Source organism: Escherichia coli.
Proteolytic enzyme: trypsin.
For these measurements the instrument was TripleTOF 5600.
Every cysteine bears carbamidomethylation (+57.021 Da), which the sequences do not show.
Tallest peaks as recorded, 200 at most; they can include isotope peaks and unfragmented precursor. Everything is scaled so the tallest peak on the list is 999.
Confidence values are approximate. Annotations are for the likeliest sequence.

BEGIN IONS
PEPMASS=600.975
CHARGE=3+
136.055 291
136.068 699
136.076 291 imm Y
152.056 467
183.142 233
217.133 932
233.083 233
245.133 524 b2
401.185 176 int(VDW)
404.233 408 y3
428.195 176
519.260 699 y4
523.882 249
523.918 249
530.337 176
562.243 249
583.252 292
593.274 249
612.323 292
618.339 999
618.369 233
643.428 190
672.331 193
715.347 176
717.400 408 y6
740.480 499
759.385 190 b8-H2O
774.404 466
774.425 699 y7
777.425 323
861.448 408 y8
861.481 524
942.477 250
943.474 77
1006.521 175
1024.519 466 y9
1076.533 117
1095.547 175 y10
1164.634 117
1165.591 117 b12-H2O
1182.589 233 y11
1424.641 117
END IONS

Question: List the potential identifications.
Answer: MIIGGFSAYSGVVDWAK
Chance of being right: 99%